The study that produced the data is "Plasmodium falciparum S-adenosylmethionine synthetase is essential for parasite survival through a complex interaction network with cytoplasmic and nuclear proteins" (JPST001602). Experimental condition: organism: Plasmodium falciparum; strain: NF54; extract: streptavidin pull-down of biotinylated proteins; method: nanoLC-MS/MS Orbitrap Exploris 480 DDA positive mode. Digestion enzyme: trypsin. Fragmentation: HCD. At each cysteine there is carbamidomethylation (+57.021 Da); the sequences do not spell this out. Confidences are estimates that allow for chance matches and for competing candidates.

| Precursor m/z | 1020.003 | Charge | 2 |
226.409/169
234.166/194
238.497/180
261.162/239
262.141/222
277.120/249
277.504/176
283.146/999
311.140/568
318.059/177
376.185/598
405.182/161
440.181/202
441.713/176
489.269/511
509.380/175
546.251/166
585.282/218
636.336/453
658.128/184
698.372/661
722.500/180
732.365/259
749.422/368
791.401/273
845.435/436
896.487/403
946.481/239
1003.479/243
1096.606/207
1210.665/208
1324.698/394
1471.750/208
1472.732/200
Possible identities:
* YFEQFNNSLFLFLNDK - near certain, 99%
Mods: none | Elemental formula: C98H135N21O27 | Theoretical neutral mass: 2037.9836 Da | Matched intensity: 59% | Bond coverage: 12 of 15 | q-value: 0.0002 | Observed mass: 2037.991 Da | Order not fixed by the main ion series: Y1-F2, S8-L9, D15-K16
Peak labels: 261.16 (int. LF), 262.14 (y2+), 277.12 (int. FE), 283.15 (a2+), 311.14 (b2+), 376.19 (y3+), 440.18 (b3+), 489.27 (y4+), 636.34 (y5+), 749.42 (y6+), 791.40 (y13-H2O++), 896.49 (y7+), 1096.61 (y9+), 1210.67 (y10+), 1324.70 (y11+), 1471.75 (y12+)